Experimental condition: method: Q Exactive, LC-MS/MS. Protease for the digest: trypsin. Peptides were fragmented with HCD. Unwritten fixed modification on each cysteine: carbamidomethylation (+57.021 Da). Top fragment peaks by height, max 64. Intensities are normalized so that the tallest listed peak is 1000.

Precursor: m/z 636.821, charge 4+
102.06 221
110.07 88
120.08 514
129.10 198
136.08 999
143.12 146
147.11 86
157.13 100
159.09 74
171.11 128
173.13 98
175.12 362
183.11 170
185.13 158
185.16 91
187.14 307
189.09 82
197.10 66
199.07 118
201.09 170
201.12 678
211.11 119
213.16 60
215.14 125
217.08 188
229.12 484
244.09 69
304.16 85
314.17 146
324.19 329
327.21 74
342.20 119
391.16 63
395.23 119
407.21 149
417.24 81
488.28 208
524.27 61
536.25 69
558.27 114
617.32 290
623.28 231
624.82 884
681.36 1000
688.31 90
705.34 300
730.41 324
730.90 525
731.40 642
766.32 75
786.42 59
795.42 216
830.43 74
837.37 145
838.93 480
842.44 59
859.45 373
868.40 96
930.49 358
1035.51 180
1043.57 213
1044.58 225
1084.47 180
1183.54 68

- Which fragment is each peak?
  - y1 +R, 175.12
- y3 +TM, 407.21
- y4 +E, 536.25
- y5 +S, 623.28
- y9, 1035.51
- y11^2 +GR, 624.82
- y12^2 +L, 681.36
- y13^2 +V, 730.90
- y14^2 +E, 795.42
- y15^2 +S, 838.93
- b4, 558.27
- b5 +F, 705.34
- b6 +Y, 868.40
- b8 +SE, 1084.47
- b9 +V, 1183.54
- y14-18^2, 786.42
- y15-17^2, 830.43
- b5-17, 688.31
- internal LG-28, 143.12
- internal LG, 171.11
- internal LS-28, 173.13
- internal LS-18, 183.11
- internal VL-28, 185.16
- internal TL-28, 187.14
- internal SE-28, 189.09
- internal SE-18, 199.07
- internal LS, 201.12
- internal EV-18, 211.11
- internal VL, 213.16
- internal TL, 215.14
- internal SE, 217.08
- internal EV, 229.12
- internal DQ, 244.09
- internal EVL-18, 324.19
- internal LGR, 327.21
- internal EVL, 342.20
- internal DQF, 391.16
- immonium E, 102.06
- immonium F, 120.08
- immonium Y, 136.08
- immonium W, 159.09
- y13^2 M+1, 731.40

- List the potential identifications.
  #1 KWDQFYSEVLGRPTTLSETMR 99%

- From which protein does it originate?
  UDP-glucuronosyltransferase 2B10 (UGT2B10, P36537), residues 230 to 250.

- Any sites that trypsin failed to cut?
  The missed-cleavage count is 1, with no cut after K1.

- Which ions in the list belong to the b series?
  b4, b5, b6, b8 and b9.